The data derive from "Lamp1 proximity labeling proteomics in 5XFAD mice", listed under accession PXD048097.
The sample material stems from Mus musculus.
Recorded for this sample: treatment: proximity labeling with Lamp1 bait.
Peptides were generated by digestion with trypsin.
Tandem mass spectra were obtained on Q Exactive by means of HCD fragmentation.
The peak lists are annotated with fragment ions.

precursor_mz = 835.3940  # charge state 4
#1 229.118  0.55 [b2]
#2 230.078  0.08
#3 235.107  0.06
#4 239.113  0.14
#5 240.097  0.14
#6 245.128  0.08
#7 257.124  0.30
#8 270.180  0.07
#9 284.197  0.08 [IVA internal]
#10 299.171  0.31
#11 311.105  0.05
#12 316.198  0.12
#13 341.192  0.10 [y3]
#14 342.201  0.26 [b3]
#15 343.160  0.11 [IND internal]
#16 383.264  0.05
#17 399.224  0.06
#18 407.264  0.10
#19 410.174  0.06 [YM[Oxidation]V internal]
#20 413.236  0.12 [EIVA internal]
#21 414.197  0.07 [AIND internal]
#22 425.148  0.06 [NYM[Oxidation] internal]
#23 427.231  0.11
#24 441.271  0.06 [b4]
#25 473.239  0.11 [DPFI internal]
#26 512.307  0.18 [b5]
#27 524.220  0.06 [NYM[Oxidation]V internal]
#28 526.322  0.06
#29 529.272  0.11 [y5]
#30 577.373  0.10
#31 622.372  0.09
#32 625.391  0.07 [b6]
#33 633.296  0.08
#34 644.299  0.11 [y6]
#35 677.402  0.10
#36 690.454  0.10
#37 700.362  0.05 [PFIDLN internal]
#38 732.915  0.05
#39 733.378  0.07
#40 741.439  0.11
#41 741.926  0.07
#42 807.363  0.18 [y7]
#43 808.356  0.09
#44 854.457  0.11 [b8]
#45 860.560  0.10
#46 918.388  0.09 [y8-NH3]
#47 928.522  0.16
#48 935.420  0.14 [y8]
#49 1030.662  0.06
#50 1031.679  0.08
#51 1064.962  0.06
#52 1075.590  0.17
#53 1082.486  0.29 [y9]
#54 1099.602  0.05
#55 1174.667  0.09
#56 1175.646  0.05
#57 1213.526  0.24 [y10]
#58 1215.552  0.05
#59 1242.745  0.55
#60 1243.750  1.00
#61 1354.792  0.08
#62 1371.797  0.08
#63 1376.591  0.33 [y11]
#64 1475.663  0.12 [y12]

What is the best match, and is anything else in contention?
VEIVAINDPFIDLNYM[Oxidation]VYMFQYDSTHGK
Certainty: 0.90
Alternative assignments: none close
Likely interfering peptide: AVQQPDGLAVLGIFLK (2+), giving b3 299.17, y3 407.26, b4 427.23, y5 577.37, y6 690.45, y8 860.56, y10 1030.66, y12 1242.75